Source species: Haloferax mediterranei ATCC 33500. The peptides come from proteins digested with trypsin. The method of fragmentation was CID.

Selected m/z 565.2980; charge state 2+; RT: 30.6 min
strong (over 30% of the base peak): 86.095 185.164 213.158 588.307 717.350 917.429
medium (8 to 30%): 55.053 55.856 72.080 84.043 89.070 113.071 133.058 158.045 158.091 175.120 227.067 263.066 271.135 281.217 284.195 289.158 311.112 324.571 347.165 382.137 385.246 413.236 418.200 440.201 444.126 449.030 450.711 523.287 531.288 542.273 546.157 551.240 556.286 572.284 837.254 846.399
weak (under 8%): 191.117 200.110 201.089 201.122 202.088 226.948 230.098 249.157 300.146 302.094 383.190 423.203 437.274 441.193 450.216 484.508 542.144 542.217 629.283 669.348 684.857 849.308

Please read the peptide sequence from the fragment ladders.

Neutral mass 1128.581 Da (precursor m/z 565.2980, 2+).

y ladder, starting at 19.018 for water plus a proton, read from the C-terminus:
y1 175.120: +156.102 = R
y2 289.158: +114.038 = N
y3 418.200: +129.042 = E
y4 531.288: +113.088 = L/I
y5 588.307: +57.019 = G
y6 717.350: +129.043 = E
y7 846.399: +129.049 = E
y8 917.429: +71.030 = A
From the final y ion to the whole peptide (MH+): 212.16 = a gap, perhaps L/I + V

b series, N-terminal end first, starting from the mass of a proton (1.007):
b2 213.158: +212.151 = a gap, perhaps L/I + V
b3 284.195: +71.037 = A
b4 413.236: +129.041 = E
b5 542.273: +129.037 = E

Partial sequence: {212.151}AEEGLENR. Any L could be I.

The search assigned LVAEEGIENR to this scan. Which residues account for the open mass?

212.151 = LV (calculated 212.152)
The whole peptide comes to 1128.578 Da, against 1128.581 measured.

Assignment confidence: 99%
Annotation: {"72.080": "immonium V", "84.043": "immonium E-H2O", "86.095": "immonium L/I", "158.091": "y1-NH3", "175.120": "y1", "185.164": "a2", "213.158": "b2", "284.195": "b3", "289.158": "y2", "413.236": "b4", "418.200": "y3", "450.216": "y8-H2O++", "450.711": "y8-NH3++", "531.288": "y4", "542.273": "b5", "556.286": "precursor-H2O++", "588.307": "y5", "717.350": "y6", "846.399": "y7", "917.429": "y8"}